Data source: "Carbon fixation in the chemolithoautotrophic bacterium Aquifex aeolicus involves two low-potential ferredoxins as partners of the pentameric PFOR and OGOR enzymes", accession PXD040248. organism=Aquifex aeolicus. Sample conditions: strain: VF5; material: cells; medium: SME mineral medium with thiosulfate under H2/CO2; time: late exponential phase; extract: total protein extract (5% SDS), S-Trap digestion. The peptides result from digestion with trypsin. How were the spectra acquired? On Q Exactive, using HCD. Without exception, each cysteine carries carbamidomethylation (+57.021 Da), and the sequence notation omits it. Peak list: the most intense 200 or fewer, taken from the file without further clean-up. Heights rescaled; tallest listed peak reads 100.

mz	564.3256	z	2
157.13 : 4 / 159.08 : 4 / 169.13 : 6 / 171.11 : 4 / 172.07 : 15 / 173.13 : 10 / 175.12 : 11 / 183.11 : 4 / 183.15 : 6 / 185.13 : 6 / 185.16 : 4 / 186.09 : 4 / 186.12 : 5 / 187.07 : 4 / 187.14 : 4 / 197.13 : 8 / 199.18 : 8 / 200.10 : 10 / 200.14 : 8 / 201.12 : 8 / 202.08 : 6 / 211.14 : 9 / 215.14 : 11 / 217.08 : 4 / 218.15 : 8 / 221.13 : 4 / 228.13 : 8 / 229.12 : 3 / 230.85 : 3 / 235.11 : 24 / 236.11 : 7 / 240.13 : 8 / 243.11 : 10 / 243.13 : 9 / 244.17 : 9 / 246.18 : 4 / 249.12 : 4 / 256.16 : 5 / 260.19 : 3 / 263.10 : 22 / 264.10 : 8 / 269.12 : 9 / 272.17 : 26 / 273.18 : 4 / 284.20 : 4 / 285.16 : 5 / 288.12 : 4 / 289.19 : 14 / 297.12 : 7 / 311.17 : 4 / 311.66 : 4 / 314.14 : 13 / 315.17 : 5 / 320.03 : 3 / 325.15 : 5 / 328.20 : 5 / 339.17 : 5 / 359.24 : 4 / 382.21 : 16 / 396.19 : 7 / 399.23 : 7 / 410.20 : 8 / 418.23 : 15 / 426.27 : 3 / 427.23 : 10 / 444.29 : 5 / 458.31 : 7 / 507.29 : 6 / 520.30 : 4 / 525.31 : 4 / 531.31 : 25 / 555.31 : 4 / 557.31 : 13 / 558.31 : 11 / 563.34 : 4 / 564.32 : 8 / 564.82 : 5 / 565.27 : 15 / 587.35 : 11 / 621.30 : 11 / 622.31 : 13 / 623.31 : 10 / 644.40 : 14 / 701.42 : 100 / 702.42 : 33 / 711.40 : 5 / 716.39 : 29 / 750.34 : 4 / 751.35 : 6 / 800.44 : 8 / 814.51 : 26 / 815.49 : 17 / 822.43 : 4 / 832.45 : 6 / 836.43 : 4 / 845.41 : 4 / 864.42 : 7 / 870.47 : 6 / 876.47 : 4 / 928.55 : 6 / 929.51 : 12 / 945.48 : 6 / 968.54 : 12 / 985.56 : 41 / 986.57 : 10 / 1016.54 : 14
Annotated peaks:
y(2): 218.15
y(3): 289.19
y(4): 418.23
y(5): 531.31
y(6): 644.40
y(7): 701.42
y(8): 814.51
y(9): 928.55
y(10): 985.56
b(3): 200.10
b(4): 314.14
b(5): 427.23
y(2)-H2O: 200.14
y(2)-NH3: 201.12
y(10)-NH3: 968.54
y(11)-NH3 2+: 520.30
b(4)-NH3: 297.12
b(5)-NH3: 410.20
b(9)-NH3: 822.43
a(5): 399.23
p-H2O 2+: 555.31
p 2+: 564.32
int. AGN: 243.11
int. LGL: 284.20
int. GNL: 285.16
p 2+ iso1: 564.82
y(7) iso1: 702.42
y(10) iso1: 986.57
Top hit: AAGNLGLLEAAK
Confidence: high
Calculated mass: 1126.6346 Da; Precursor error: +1.8 ppm; Share of listed intensity explained: 41%; Backbone bonds with an ion: 9 of 11; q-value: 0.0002; Protein: RNA polymerase sigma factor RpoS (rpoS, O67437); Residues: 73-84; Species: Aquifex aeolicus; Measured neutral mass: 1126.637 Da; Specificity: one end was not made by the enzyme; Residues the ladder does not order: A11-K12